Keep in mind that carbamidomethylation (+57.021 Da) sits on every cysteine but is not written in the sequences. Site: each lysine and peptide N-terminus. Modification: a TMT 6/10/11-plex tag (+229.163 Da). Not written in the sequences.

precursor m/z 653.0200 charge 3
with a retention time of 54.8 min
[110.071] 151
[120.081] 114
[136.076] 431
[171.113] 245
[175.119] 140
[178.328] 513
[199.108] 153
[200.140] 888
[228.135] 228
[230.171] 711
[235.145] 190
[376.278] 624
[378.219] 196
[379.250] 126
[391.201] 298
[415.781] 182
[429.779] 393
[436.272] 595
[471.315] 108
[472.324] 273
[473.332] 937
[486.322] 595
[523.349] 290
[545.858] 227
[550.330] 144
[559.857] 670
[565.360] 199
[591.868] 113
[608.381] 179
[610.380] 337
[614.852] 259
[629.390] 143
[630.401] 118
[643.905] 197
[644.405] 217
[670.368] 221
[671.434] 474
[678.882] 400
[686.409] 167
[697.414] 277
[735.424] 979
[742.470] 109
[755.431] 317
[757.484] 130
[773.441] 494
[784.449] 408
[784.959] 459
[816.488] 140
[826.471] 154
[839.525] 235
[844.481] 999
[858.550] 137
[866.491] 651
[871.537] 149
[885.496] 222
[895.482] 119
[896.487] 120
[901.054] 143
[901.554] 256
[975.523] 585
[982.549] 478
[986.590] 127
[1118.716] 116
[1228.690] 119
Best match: LQSAGSAMPTSSSFK
Est. probability: 99%
Monoisotopic mass: 1956.0392 Da
Intensity explained: 32%
Cleavages seen: 12 of 14
Stretches of unproven order: L1-Q2, S3-A4
Peaks accounted for:
imm. F: 120.081
tag ion: 230.171
y1: 376.278
b2: 471.315
y2: 523.349
y3: 610.380
b4: 629.390
b5: 686.409
y4: 697.414
b6-H2O: 755.431
b6: 773.441
y5: 784.449
a7: 816.488
b7-H2O: 826.471
b7: 844.481
y6: 885.496
b8: 975.523
y7: 982.549

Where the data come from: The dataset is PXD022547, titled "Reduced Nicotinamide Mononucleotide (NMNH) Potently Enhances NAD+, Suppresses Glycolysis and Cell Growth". Derived from Homo sapiens. Experimental condition: material: cultured cells. The peptides come from proteins digested with trypsin. MS/MS on Orbitrap Fusion Lumos, fragmentation by HCD.